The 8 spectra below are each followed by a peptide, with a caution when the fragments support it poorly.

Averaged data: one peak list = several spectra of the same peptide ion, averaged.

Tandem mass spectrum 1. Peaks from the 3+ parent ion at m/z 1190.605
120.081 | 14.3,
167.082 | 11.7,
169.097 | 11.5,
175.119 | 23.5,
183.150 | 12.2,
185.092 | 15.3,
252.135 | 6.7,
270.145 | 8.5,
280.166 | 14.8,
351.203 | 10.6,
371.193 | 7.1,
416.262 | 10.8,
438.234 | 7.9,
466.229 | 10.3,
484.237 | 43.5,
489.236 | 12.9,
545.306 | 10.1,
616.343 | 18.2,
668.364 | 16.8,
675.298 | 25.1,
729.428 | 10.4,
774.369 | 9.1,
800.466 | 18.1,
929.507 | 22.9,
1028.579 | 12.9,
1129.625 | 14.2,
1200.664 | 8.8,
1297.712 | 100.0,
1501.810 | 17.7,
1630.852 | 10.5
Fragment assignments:
- y1 +R, 175.119
- y3 +QI, 416.262
- y4 +E, 545.306
- y5 +A, 616.343
- y6 +L, 729.428
- y7 +A, 800.466
- y8 +E, 929.507
- y9 +V, 1028.579
- y10 +T, 1129.625
- y11 +A, 1200.664
- y12 +P, 1297.712
- y14 +GF, 1501.810
- y15 +E, 1630.852
- b7, 668.364
- b4-H2O, 351.203
- PS-H2O internal, 167.082
- PA internal, 169.097
- PS internal, 185.092
- PAT-H2O internal, 252.135
- PAT internal, 270.145
- EQI internal, 371.193
- PSIAD internal, 484.237
- PLYD internal, 489.236
- PLYDAD internal, 675.298
- F immonium, 120.081
Proposed peptide: ALPSIADIPLYDADVQQEEGFPATVEALAEQIR
Confidence: probable

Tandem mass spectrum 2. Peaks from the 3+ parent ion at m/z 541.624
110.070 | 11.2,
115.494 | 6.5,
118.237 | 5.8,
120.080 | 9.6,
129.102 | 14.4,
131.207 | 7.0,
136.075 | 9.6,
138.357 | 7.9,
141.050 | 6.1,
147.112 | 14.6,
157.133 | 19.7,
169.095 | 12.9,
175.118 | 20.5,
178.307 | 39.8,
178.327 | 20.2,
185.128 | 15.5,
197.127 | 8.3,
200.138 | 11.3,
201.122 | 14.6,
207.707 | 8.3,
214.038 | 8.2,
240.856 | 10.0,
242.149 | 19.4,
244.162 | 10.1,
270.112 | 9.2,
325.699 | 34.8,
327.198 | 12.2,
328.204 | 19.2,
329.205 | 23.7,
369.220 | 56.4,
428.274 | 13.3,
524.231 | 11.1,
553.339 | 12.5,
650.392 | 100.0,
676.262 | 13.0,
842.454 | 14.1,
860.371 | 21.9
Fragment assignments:
- y1 +R, 175.118
- y3 +PP, 369.220
- y5 +AI, 553.339
- y6 +P, 650.392
- y6²⁺, 325.699
- b2 +AL, 185.128
- b8, 860.371
- a2, 157.133
- PA internal, 169.095
Proposed peptide: ALVAENM(ox)DLPAIPPR
Confidence: probable

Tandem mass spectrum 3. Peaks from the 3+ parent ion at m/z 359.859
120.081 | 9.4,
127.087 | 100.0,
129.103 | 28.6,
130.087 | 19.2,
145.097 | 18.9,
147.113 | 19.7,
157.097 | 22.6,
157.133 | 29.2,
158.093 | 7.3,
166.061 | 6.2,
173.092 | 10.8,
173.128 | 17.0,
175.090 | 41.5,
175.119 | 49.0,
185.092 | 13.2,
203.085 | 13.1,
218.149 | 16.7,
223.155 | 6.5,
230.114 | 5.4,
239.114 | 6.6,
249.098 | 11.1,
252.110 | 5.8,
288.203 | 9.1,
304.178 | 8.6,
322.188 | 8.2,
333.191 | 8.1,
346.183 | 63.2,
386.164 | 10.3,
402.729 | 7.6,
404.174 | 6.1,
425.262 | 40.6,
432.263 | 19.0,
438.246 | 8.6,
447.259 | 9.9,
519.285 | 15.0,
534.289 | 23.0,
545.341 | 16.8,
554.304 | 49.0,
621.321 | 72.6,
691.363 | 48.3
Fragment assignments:
- y1 +R, 175.119
- y2 +I, 288.203
- y3 +H, 425.262
- y4 +E, 554.304
- y5 +H, 691.363
- y5²⁺, 346.183
- y6²⁺ +I, 402.729
- y7²⁺ +A, 438.246
- b2 +AM, 203.085
- y1-NH3, 158.093
- a2, 175.090
- AIH internal, 322.188
- HEH-H2O internal, 386.164
- HEH internal, 404.174
Proposed peptide: AMAIHEHIR
Confidence: secure

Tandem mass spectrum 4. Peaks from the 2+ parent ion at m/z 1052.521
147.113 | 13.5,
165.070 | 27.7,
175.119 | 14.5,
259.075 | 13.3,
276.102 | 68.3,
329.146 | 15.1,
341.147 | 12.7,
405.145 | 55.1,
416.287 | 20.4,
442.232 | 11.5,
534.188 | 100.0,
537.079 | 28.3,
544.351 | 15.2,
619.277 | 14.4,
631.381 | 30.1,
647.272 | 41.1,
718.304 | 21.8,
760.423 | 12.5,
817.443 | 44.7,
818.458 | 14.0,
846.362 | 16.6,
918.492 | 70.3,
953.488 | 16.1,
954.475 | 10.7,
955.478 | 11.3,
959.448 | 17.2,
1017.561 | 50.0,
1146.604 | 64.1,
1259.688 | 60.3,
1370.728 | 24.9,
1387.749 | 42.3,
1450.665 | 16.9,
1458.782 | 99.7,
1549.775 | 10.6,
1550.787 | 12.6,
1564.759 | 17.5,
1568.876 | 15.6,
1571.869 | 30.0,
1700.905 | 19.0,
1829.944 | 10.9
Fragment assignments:
- y1 +K, 147.113
- y13, 1450.665
- b4, 329.146
- b5 +I, 442.232
Proposed peptide: AEAGIVISASHNPFYDN(deam)GIK
Confidence: uncertain
Runners-up: AEAGIVISASHN(deam)PFYDNGIK - outside chance

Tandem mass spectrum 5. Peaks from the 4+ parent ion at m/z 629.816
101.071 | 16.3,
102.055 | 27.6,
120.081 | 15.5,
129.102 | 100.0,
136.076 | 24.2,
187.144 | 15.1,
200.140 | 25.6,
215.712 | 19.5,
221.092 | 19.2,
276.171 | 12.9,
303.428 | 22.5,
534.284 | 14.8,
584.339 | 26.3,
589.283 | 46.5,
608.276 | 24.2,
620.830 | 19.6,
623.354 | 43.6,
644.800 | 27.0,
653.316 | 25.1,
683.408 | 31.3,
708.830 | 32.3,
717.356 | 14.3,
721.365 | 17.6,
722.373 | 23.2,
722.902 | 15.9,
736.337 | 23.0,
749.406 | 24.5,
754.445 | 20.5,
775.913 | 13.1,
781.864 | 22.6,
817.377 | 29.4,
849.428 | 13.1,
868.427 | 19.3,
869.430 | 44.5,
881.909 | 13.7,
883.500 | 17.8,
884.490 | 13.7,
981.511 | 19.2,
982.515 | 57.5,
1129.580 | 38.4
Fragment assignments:
- y4, 534.284
- y6 +SD, 736.337
- y7 +L, 849.428
- y11²⁺, 589.283
- y12²⁺ +Q, 653.316
- y13²⁺ +Q, 717.356
- y14²⁺ +E, 781.864
- y15²⁺ +A, 817.377
- y16²⁺ +E, 881.909
- b2 +AK, 200.140
- b6, 584.339
- b7 +V, 683.408
- b8 +A, 754.445
- b9 +E, 883.500
- y1-H2O, 129.102
- y12-NH3²⁺, 644.800
- y13-NH3²⁺, 708.830
- Q immonium, 101.071
- E immonium, 102.055
- b9+i, 884.490
Proposed peptide: AKLEAAVAEAEQQGEAALSDARC(cam)K
Confidence: secure

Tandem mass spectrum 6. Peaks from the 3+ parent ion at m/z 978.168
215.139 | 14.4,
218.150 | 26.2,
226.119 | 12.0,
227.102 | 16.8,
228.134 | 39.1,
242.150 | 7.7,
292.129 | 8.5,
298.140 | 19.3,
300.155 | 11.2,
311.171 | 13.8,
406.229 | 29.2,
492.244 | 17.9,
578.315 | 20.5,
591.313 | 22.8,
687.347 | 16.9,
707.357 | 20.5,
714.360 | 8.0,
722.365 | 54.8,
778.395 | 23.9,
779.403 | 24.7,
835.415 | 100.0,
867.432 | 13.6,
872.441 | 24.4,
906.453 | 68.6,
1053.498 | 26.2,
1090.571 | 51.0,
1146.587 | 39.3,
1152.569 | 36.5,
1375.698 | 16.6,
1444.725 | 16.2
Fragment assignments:
- y2 +AK, 218.150
- y4 +ST, 406.229
- y6 +TA, 578.315
- y7 +E, 707.357
- y8 +A, 778.395
- y9 +G, 835.415
- y10 +A, 906.453
- y12 +IA, 1090.571
- y15 +ADV, 1375.698
- b3 +AGY, 292.129
- b5 +SL, 492.244
- b6 +V, 591.313
- b15²⁺, 779.403
- PE internal, 227.102
- PEA internal, 298.140
- IAD internal, 300.155
Proposed peptide: AGYSLVVADRN(deam)PEAIADVIAAGAETASTAK
Confidence: secure

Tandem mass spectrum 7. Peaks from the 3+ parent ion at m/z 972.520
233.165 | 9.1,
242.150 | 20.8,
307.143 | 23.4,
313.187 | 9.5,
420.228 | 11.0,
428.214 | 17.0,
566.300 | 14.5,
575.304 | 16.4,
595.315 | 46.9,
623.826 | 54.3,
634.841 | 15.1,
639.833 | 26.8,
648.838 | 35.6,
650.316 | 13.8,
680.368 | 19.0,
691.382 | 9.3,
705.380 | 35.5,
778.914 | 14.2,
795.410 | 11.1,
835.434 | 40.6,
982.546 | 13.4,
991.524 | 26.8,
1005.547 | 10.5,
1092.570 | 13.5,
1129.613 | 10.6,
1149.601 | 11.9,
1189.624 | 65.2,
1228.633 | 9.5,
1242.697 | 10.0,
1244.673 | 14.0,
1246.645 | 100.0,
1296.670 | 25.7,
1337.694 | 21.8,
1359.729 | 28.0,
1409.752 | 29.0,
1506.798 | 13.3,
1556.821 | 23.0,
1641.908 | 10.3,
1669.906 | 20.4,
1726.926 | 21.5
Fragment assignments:
- y2 +C(cam)K, 307.143
- y3 +L, 420.228
- y5 +TE, 650.316
- y7 +GK, 835.434
- y9 +GV, 991.524
- y10 +T, 1092.570
- y11 +P, 1189.624
- y11²⁺, 595.315
- y12 +G, 1246.645
- y12²⁺, 623.826
- y13 +L, 1359.729
- y13²⁺, 680.368
- y14 +F, 1506.798
- y23²⁺, 1244.673
- y25²⁺ +AD, 1337.694
- b3 +AGL, 242.150
- b4 +A, 313.187
- b5 +D, 428.214
- b8 +PNR, 795.410
- b10 +PI, 1005.547
- b12 +GS, 1149.601
- b12²⁺, 575.304
- b13 +F, 1296.670
- b13²⁺, 648.838
- b14 +L, 1409.752
- b14²⁺, 705.380
- b15 +F, 1556.821
- b15²⁺, 778.914
- b16 +L, 1669.906
- b17 +G, 1726.926
- y12-H2O, 1228.633
- b12-H2O²⁺, 566.300
- b13-H2O²⁺, 639.833
- a16, 1641.908
Proposed peptide: AGLADPNRPIGSFLFLGPTGVGKTELC(cam)K
Confidence: secure

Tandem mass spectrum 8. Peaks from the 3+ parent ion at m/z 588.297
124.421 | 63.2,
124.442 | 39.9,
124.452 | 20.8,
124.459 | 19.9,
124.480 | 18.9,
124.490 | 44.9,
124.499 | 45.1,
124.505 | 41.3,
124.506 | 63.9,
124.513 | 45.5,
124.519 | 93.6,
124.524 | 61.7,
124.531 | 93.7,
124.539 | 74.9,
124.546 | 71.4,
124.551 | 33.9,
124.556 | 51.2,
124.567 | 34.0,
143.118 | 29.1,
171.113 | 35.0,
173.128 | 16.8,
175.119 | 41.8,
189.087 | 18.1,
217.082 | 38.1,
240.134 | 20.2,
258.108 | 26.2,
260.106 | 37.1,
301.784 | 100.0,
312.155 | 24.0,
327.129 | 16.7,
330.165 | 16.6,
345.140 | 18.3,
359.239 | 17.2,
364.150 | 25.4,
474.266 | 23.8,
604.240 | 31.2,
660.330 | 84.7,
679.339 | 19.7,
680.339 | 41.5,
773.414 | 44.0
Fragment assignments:
- y1 +R, 175.119
- y3 +AL, 359.239
- y4 +D, 474.266
- y6 +AD, 660.330
- y7 +I, 773.414
Proposed peptide: AGQWFGETLIADDALR
Confidence: probable

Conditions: Derived from Escherichia coli. Fragmentation was carried out by HCD.